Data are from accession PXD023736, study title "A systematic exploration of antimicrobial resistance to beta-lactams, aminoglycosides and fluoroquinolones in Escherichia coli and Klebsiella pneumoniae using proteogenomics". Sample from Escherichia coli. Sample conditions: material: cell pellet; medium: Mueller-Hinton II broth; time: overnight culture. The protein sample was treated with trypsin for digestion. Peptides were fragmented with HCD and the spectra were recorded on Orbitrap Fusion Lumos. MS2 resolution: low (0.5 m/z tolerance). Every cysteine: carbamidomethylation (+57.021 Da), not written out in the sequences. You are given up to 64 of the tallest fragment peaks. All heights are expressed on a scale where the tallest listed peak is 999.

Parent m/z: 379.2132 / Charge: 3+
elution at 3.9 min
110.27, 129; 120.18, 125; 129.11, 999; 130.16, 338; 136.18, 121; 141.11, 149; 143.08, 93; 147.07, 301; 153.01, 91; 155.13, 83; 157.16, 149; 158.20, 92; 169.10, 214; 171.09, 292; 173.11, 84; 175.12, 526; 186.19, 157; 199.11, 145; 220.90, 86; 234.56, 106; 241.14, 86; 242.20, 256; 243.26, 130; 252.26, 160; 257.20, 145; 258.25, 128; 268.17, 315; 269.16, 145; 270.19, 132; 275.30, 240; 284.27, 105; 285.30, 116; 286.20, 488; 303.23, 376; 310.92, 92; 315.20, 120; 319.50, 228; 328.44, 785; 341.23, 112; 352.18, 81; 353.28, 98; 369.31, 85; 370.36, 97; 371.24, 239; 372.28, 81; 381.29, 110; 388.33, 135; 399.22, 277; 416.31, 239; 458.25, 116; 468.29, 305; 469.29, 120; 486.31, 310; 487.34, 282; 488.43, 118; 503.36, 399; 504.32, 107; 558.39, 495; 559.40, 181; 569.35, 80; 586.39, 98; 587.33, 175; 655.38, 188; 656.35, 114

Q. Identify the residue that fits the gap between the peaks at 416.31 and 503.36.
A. It works out to 87.05, which fits serine (S) (residue mass 87.03).

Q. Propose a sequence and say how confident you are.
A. REISM(+15.99)SIKR [0.99]

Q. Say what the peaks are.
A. {"129.11": "a1", "157.16": "y1-H2O", "175.12": "y1", "252.26": "y4(2+)", "268.17": "b2-H2O", "286.20": "b2", "303.23": "y2", "369.31": "y6(2+)", "371.24": "a3", "399.22": "b3", "416.31": "y3", "468.29": "b4-H2O", "469.29": "b4-H2O isotope", "486.31": "b4", "503.36": "y4", "504.32": "y4 isotope"}

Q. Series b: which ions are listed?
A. b2, b3 and b4.

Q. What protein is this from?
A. Small ribosomal subunit protein uS13 (rpsM, P0A7T1), residues 71 to 79.